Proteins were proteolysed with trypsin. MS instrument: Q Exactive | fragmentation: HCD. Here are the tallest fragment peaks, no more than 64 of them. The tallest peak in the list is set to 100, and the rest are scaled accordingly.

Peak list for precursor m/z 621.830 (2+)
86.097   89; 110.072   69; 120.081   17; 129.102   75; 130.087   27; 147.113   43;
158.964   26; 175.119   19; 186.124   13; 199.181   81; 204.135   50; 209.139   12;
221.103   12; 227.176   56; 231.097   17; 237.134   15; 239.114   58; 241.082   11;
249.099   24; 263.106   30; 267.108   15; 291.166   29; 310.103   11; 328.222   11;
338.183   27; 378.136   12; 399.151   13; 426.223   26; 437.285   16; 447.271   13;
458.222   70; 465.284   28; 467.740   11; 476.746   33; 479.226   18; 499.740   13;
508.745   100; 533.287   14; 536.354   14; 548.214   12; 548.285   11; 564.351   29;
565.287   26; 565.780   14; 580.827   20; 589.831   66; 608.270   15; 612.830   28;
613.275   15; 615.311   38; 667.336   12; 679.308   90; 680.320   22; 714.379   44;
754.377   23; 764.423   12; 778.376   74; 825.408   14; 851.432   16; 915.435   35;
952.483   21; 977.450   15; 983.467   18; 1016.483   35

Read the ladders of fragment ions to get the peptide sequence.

Precursor record: m/z 621.830 | charge 2+ | neutral mass 1241.645 Da.

The y ions, taken from the C-terminus, build up from water plus a proton (19.018):
y1 147.113: +128.095 = K
y2 204.135: +57.022 = G
y4 479.226: +275.091 = perhaps M(+15.99) + Q (order unknown)
y5 608.270: +129.044 = E
y6 679.308: +71.038 = A
y7 778.376: +99.068 = V
y8 915.435: +137.059 = H
y9 1016.483: +101.048 = T
MH+ - last y ion: 226.17 = maybe L/I + L/I

For the b series, read from the N-terminus and start from a proton (1.007):
b2 227.176: +226.169 = maybe L/I + L/I
b3 328.222: +101.046 = T
b4 465.284: +137.062 = H
b5 564.351: +99.067 = V
b7 764.423: +200.072 = perhaps A + E (order unknown)

Partial sequence: [gap 226.169]THVAE[gap 275.091]GK.

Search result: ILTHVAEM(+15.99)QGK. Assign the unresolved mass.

- IL: calculated 226.168, observed 226.169
- M(+15.99)Q: calculated 275.094, observed 275.091
Whole peptide: calculated 1241.644 Da, measured 1241.645.

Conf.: very strong, 99%
What each peak is: 508.745 y(9)++, 679.308 y(6)+, 86.097 imm(L/I), 199.181 a(2)+, 129.102 y(1)-H2O+, 778.376 y(7)+, 458.222 y(8)++, 110.072 imm(H), 589.831 precursor-CH4SO++, 239.114 internal-TH, 227.176 b(2)+, 204.135 y(2)+, 714.379 y(7)-CH4SO+, 147.113 y(1)+, 615.311 y(6)-CH4SO+, 1016.483 y(9)+, 915.435 y(8)+, 476.746 y(9)-CH4SO++, 564.351 b(5)+, 612.830 precursor-H2O++, 465.284 b(4)+, 130.087 y(1)-NH3+, 338.183 internal-THV, 426.223 y(8)-CH4SO++, 565.287 y(10)++, 952.483 y(9)-CH4SO+, 479.226 y(4)+, 851.432 y(8)-CH4SO+, 437.285 a(4)+, 608.270 y(5)+, 237.134 internal-HV, 536.354 a(5)+, 533.287 y(10)-CH4SO++, 447.271 b(4)-H2O+, 186.124 y(2)-H2O+, 499.740 y(9)-H2O++, 209.139 internal-HV-CO, 764.423 b(7)+, 221.103 internal-TH-H2O, 328.222 b(3)+